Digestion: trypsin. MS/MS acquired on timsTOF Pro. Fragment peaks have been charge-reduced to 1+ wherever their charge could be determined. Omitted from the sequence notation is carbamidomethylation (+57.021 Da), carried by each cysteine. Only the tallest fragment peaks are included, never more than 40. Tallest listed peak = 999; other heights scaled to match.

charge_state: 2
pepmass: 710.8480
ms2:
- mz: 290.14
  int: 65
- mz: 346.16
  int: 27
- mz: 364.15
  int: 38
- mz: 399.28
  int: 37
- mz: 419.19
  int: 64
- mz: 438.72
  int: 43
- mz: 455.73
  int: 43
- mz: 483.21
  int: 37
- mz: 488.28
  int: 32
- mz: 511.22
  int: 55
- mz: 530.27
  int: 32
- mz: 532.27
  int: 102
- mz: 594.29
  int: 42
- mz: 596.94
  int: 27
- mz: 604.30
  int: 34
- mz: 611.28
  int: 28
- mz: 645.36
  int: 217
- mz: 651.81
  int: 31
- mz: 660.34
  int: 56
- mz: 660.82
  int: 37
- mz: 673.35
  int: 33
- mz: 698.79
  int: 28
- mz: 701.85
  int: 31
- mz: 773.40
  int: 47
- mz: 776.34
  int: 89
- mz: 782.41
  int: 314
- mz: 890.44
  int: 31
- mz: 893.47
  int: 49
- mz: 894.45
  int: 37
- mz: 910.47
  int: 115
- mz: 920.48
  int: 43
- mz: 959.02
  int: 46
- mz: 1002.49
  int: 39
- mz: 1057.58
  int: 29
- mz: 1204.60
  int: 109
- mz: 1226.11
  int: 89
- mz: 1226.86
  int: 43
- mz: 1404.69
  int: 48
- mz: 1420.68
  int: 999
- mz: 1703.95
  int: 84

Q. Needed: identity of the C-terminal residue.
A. Arginine [R].

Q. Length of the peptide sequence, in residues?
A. The peptide has 11 residues.

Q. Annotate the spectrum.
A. 290.14 y2, 419.19 y3, 532.27 y4, 645.36 y5, 782.41 y6, 910.47 y7, 455.73 y7²⁺, 1204.60 y9, 364.15 b3, 511.22 b4, 776.34 b6, 1002.49 b8, 594.29 y9-NH3²⁺, 651.81 y10-NH3²⁺, 1420.68 prec

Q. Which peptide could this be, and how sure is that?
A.
- TDFFQHLLEDR, confident